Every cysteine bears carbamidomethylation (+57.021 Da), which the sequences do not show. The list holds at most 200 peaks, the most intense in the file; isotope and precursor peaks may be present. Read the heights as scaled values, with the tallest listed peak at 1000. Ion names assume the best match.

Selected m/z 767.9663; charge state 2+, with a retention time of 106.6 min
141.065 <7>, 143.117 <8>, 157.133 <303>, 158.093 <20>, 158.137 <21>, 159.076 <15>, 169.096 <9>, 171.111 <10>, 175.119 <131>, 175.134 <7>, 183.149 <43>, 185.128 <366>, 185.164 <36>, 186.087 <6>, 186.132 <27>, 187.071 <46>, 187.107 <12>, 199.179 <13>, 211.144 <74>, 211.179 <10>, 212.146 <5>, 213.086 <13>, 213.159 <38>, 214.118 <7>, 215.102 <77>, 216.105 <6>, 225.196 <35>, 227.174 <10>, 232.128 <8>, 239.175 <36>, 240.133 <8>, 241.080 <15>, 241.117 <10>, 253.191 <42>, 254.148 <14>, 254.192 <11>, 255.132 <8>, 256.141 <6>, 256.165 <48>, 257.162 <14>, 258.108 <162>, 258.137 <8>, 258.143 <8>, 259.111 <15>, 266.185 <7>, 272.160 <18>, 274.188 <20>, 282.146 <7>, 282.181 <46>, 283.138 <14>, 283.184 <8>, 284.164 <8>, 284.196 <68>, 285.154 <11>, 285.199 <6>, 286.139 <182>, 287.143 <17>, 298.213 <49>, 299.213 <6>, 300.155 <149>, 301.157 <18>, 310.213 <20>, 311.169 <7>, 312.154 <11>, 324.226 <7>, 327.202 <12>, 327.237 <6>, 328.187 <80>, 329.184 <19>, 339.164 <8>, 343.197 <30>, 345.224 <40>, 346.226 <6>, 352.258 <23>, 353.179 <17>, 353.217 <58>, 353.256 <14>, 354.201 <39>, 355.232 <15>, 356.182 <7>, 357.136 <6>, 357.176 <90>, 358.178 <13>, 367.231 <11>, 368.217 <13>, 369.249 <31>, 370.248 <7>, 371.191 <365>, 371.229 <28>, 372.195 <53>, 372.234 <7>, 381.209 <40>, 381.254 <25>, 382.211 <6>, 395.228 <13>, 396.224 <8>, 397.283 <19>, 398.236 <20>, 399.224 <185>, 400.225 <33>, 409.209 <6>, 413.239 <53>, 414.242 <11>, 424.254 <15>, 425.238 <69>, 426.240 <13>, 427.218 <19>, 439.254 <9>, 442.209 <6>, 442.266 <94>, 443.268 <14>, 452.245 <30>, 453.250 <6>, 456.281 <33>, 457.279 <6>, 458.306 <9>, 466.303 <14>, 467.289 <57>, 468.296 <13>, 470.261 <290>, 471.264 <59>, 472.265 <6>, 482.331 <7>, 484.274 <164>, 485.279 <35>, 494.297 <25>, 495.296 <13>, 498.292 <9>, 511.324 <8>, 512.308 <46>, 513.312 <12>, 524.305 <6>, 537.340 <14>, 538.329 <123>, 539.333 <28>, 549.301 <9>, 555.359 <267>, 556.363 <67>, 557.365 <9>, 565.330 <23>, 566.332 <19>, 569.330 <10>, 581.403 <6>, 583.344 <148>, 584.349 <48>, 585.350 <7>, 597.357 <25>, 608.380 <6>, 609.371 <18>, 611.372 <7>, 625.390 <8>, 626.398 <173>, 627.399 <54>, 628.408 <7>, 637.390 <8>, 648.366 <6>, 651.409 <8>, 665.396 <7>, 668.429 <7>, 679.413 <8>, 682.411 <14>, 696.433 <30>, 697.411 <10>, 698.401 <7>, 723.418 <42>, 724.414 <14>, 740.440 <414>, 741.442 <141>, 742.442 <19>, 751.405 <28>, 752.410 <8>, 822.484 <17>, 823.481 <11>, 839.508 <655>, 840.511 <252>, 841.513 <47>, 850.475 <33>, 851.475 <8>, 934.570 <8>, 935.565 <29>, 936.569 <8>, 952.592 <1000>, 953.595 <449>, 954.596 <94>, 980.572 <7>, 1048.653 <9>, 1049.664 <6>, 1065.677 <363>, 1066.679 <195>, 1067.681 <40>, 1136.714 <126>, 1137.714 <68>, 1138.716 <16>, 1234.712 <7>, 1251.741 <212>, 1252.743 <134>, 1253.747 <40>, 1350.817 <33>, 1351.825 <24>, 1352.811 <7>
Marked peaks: 175.119: y1 +R | 274.188: y2 +V | 345.224: y3 +A | 458.306: y4 +I | 555.359: y5 +P | 626.398: y6 +A | 740.440: y7 +N | 839.508: y8 +V | 952.592: y9 +I | 1065.677: y10 +I | 1136.714: y11 +A | 1251.741: y12 +D | 1350.817: y13 +V | 185.128: b2 +AL | 284.196: b3 +V | 399.224: b4 +D | 470.261: b5 +A | 583.344: b6 +I | 696.433: b7 +I | 980.572: b10 +VNA | 158.093: y1-NH3 | 257.162: y2-NH3 | 538.329: y5-NH3 | 609.371: y6-NH3 | 723.418: y7-NH3 | 822.484: y8-NH3 | 935.565: y9-NH3 | 1048.653: y10-NH3 | 1234.712: y12-NH3 | 266.185: b3-H2O | 381.209: b4-H2O | 452.245: b5-H2O | 565.330: b6-H2O | 157.133: a2 | 371.229: a4 | 442.266: a5 | 143.117: int AV-CO | 159.076: int DA-CO | 169.096: int AP | 171.111: int AV | 183.149: int PI-CO | 185.164: int LV-CO | 186.087: int NA | 187.071: int DA | 187.107: int VD-CO | 199.179: int II-CO | 211.144: int PI | 213.159: int LV | 214.118: int VN | 215.102: int VD | 227.174: int II | 282.181: int API | 283.138: int NAP | 285.154: int VNA | 286.139: int VDA | 298.213: int AII | 300.155: int DAI | 327.202: int IVN | 328.187: int LVD | 353.217: int APIA | 382.211: int VNAP | 396.224: int NAPI | 397.283: int AIIV | 413.239: int DAII | 158.137: a2 isotope | 186.132: b2 isotope | 212.146: int PI isotope | 216.105: int VD isotope | 283.184: int API isotope | 285.199: b3 isotope | 287.143: int VDA isotope | 299.213: int AII isotope | 301.157: int DAI isotope | 346.226: y3 isotope | 372.234: a4 isotope | 400.225: b4 isotope | 414.242: int DAII isotope | 443.268: a5 isotope | 453.250: b5-H2O isotope | 471.264: b5 isotope | 472.265: b5 2nd isotope | 539.333: y5-NH3 isotope | 556.363: y5 isotope | 557.365: y5 2nd isotope | 584.349: b6 isotope | 585.350: b6 2nd isotope | 627.399: y6 isotope | 741.442: y7 isotope | 742.442: y7 2nd isotope | 823.481: y8-NH3 isotope | 840.511: y8 isotope | 841.513: y8 2nd isotope | 936.569: y9-NH3 isotope | 953.595: y9 isotope | 954.596: y9 2nd isotope | 1049.664: y10-NH3 isotope | 1066.679: y10 isotope | 1067.681: y10 2nd isotope | 1137.714: y11 isotope | 1138.716: y11 2nd isotope | 1252.743: y12 isotope | 1253.747: y12 2nd isotope | 1351.825: y13 isotope
Likeliest peptide: ALVDAIIVNAPIAVR, 99%
Calculated mass: 1533.9243 Da
Precursor error: -4.0 ppm
Explained intensity: 79%
Bonds covered: 13 of 14
Precursor neutral mass: 1533.918 Da
Order not shown by the fragments: A1-L2

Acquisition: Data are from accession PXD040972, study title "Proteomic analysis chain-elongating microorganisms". Experimental condition: organism: Clostridium kluyveri-dominated enrichment culture; material: cell pellet; medium: mineral medium. Protease for the digest: trypsin. Which instrument and fragmentation? Q Exactive and HCD.